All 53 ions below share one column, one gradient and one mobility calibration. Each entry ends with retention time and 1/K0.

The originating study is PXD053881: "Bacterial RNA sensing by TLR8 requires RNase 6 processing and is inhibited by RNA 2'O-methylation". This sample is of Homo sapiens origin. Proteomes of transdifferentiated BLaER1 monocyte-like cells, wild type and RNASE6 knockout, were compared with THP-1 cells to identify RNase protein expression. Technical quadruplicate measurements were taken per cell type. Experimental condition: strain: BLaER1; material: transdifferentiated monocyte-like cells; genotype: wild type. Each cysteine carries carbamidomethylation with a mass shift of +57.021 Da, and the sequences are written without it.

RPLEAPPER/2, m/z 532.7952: 8.4 min, 1/K0 0.844
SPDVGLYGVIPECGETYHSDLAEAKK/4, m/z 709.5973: 63.1 min, 1/K0 0.929
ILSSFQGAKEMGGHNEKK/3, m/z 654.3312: 9.4 min, 1/K0 0.887
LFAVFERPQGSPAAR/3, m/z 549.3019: 49.1 min, 1/K0 0.835
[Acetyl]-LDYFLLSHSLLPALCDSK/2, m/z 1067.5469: 92.5 min, 1/K0 1.261
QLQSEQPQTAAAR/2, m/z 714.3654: 10.1 min, 1/K0 0.980
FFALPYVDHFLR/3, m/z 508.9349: 85.0 min, 1/K0 0.846
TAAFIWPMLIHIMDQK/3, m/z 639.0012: 91.8 min, 1/K0 0.901
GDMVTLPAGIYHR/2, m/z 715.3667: 54.1 min, 1/K0 1.004
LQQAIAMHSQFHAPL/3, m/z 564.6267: 53.1 min, 1/K0 0.847
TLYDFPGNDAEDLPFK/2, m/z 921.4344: 78.5 min, 1/K0 1.105
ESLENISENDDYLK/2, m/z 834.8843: 53.9 min, 1/K0 1.055
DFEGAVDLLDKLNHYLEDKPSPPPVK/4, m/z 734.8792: 87.9 min, 1/K0 0.927
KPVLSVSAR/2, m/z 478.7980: 15.6 min, 1/K0 0.863
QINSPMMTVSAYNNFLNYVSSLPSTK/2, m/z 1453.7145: 91.5 min, 1/K0 1.424
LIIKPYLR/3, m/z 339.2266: 37.9 min, 1/K0 0.734
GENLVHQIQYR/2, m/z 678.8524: 27.6 min, 1/K0 0.977
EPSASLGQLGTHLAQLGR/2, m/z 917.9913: 66.4 min, 1/K0 1.234
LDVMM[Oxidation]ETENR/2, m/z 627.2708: 29.0 min, 1/K0 0.903
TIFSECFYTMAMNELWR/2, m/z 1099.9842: 92.8 min, 1/K0 1.215
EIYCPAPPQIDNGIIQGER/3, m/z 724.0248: 67.3 min, 1/K0 0.880
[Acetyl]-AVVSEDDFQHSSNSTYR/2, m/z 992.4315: 44.6 min, 1/K0 1.143
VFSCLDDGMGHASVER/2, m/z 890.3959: 40.9 min, 1/K0 1.137
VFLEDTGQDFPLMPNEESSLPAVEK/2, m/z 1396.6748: 85.1 min, 1/K0 1.360
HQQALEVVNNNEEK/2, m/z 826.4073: 13.2 min, 1/K0 1.046
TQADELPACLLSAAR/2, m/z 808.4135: 71.7 min, 1/K0 1.037
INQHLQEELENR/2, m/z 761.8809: 24.9 min, 1/K0 1.008
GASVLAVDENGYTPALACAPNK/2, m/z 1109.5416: 65.1 min, 1/K0 1.230
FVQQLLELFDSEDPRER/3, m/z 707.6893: 87.0 min, 1/K0 0.971
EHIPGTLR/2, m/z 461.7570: 12.0 min, 1/K0 0.802
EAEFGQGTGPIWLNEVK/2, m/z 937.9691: 74.5 min, 1/K0 1.121
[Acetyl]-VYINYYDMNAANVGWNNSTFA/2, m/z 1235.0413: 93.4 min, 1/K0 1.282
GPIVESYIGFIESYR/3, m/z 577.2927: 86.9 min, 1/K0 0.835
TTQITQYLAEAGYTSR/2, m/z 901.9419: 67.8 min, 1/K0 1.100
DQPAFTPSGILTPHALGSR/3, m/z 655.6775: 69.3 min, 1/K0 0.898
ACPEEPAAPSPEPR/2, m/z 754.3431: 20.6 min, 1/K0 0.976
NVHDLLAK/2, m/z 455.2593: 15.2 min, 1/K0 0.805
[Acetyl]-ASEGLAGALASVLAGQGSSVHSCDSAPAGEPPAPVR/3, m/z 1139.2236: 89.2 min, 1/K0 1.320
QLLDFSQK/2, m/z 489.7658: 43.2 min, 1/K0 0.844
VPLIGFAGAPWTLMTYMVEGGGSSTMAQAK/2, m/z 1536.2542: 95.2 min, 1/K0 1.515
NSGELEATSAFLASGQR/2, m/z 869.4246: 58.6 min, 1/K0 1.071
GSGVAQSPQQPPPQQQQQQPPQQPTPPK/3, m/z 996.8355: 26.7 min, 1/K0 1.002
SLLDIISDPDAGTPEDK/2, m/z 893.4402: 79.0 min, 1/K0 1.105
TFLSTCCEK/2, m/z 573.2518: 21.1 min, 1/K0 0.884
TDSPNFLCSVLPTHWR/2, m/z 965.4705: 79.9 min, 1/K0 1.135
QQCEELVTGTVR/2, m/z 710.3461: 27.6 min, 1/K0 0.975
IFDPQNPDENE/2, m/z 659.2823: 38.7 min, 1/K0 0.933
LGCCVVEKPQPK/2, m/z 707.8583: 12.9 min, 1/K0 1.005
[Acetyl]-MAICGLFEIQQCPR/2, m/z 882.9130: 59.4 min, 1/K0 1.068
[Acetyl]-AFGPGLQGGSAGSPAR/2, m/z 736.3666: 41.2 min, 1/K0 1.007
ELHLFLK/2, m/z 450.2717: 45.4 min, 1/K0 0.806
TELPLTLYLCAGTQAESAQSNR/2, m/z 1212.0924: 81.4 min, 1/K0 1.286
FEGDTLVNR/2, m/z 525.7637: 27.5 min, 1/K0 0.847